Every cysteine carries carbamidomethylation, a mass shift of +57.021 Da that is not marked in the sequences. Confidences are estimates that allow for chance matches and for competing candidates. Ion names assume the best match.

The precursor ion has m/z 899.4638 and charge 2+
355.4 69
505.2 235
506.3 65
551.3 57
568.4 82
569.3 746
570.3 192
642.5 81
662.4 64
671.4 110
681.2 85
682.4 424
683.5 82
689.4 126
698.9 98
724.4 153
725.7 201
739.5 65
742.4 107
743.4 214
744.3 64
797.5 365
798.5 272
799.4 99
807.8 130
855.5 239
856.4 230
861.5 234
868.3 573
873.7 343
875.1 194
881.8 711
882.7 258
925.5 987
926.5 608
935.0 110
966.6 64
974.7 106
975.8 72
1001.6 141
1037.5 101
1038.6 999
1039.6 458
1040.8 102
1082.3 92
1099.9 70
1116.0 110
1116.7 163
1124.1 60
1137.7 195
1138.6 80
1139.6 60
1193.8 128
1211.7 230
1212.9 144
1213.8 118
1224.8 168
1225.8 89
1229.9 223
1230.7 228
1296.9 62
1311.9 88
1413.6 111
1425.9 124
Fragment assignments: 569.3: y_5, 682.4: y_6, 797.5: y_7, 868.3: y_8, 925.5: y_9, 1038.6: y_10, 1137.7: y_11, 1224.8: y_12, 1425.9: y_14, 873.7: b_9, 1001.6: b_11, 1116.7: b_12, 551.3: y_5-H2O, 355.4: b_4-H2O, 742.4: b_8-H2O, 743.4: b_8-NH3, 855.5: b_9-H2O, 1211.7: b_13-H2O, 570.3: y_5+i, 683.5: y_6+i, 744.3: b_8-NH3+i, 926.5: y_9+i, 1039.6: y_10+i, 1138.6: y_11+i, 1212.9: b_13-H2O+i, 1225.8: y_12+i
Likeliest peptide: LASTNSSVLGADLPSSM[+15.9949]K[+4.0251]
Match probability: 99%
Elemental formula: C74H124[2H]4N20O29S; Precursor error: +0.1 ppm; Backbone bonds with an ion: 9 of 17; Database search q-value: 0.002; From protein: Treacle protein (TCOF1, Q13428); Location: 105-122; Precursor neutral mass: 1796.913 Da

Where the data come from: Sampled organism(s): Homo sapiens. Experimental condition: strain: HEK293 Flp-In T-REx; material: GFP-Trap immunoprecipitate from whole-cell extract; treatment: doxycycline induction of GFP-tagged bait; time: 3 h induction; extract: SDS-PAGE gel slices, in-gel trypsin digest; mixed silac conditions: parental control cells (light), GFP-NHP2 (medium), GFP-GAR1 (heavy). The digestion used trypsin. Mass spectrometer: LTQ Orbitrap Elite. MS2 resolution: low (0.5 m/z tolerance).